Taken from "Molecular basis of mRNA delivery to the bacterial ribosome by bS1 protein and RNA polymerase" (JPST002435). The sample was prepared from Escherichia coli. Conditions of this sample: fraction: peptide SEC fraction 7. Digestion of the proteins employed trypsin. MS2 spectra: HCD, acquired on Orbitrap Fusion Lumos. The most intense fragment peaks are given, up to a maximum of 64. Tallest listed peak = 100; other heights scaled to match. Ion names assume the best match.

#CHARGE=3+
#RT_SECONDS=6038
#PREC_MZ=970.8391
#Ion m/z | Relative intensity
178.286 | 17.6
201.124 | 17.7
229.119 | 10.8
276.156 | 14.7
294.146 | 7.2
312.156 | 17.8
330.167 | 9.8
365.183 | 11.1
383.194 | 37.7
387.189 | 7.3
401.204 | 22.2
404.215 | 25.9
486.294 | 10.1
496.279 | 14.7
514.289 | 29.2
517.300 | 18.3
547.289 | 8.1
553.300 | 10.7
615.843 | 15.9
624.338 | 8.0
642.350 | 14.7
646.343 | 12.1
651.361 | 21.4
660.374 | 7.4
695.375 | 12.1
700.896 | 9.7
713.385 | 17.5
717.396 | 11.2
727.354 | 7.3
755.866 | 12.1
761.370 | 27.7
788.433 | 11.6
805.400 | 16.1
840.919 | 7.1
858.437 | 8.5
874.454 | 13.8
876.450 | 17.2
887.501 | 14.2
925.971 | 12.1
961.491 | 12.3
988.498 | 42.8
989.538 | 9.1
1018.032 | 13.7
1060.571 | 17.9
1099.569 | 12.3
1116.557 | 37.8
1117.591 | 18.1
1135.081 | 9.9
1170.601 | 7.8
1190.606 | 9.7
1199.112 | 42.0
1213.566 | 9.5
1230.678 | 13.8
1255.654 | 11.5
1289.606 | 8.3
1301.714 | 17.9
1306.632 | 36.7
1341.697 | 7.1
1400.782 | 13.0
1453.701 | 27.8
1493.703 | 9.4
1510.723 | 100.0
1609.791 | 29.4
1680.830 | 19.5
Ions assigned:
- y2 +EK, 276.16
- y3 +Q, 404.22
- y4 +L, 517.30
- y5 +E, 646.34
- y6 +D, 761.37
- y7 +L, 874.45
- y8 +N, 988.50
- y9 +Q, 1116.56
- y10 +W(+3.99), 1306.63
- y11 +F, 1453.70
- y11 2+, 727.35
- y12 +G, 1510.72
- y12 2+, 755.87
- y13 +V, 1609.79
- y13 2+, 805.40
- y14 +A, 1680.83
- y14 2+, 840.92
- y16 2+ +GL, 925.97
- y17 2+ +A, 961.49
- y18 2+ +L, 1018.03
- y19 2+ +Y, 1099.57
- y20 2+ +A, 1135.08
- y21 2+ +A, 1170.60
- y22 2+ +G, 1199.11
- y23 2+ +L, 1255.65
- y25 2+ +TA, 1341.70
- b2 +EV, 229.12
- b3 +T, 330.17
- b4 +A, 401.20
- b5 +L, 514.29
- b7 +GA, 642.35
- b8 +A, 713.39
- b9 +Y, 876.45
- b10 +L, 989.54
- b11 +A, 1060.57
- b12 +G, 1117.59
- b13 +L, 1230.68
- b14 +A, 1301.71
- b15 +V, 1400.78
- y3-NH3, 387.19
- y10-NH3, 1289.61
- y12-NH3, 1493.70
- y22-NH3 2+, 1190.61
- b3-H2O, 312.16
- b4-H2O, 383.19
- b5-H2O, 496.28
- b6-H2O, 553.30
- b7-H2O, 624.34
- b8-H2O, 695.38
- b9-H2O, 858.44
- a2, 201.12
- a5, 486.29
Match: EVTALGAAYLAGLAVGFW(+3.99)QNLDELQEK
Chance of being right: 90%
Next best: -
Modifications: oxidation to kynurenine on W18; Chemical formula: C132H204N32O42; Explained intensity: 87%; Bonds covered: 24 of 26; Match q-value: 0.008; From protein: Glycerol kinase (glpK, P0A6F4); Location: 438-464; Precursor neutral mass: 2909.495 Da